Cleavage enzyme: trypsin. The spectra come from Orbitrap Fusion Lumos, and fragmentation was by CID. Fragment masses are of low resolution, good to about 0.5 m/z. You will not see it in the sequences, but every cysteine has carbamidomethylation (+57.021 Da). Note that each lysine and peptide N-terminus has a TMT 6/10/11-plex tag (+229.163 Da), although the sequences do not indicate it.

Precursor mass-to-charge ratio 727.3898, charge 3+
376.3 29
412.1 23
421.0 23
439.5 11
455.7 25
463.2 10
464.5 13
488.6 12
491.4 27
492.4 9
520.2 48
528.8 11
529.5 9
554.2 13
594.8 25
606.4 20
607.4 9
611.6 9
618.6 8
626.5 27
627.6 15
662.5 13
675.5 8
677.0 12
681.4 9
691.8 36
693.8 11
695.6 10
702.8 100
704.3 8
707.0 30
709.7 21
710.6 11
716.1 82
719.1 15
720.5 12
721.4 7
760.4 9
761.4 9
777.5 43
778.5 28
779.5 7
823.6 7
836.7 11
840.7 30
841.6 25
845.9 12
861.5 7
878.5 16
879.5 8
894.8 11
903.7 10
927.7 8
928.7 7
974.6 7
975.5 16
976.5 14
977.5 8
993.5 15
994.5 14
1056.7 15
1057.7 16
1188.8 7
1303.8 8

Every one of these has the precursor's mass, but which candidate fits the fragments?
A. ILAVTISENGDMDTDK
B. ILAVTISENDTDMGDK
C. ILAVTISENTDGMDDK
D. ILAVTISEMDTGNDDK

Chosen: D (ILAVTISEMDTGNDDK). Matching b and y ions: 9 for A, 8 for B, 10 for C and 13 for D.

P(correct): 99%
Peak identities:
y1 376.3
y2 491.4
y2 isotope 492.4
b8-H2O++ 520.2
b8++ 528.8
y3 606.4
y3 isotope 607.4
b4 626.5
b11++ 702.8
y4 720.5
y4 isotope 721.4
y5-NH3 760.4
y5 777.5
y5 isotope 778.5
b6-NH3 823.6
b6 840.7
y6-NH3 861.5
y6 878.5
y6 isotope 879.5
b7 927.7
y7-H2O 975.5
y7 993.5
b8 1056.7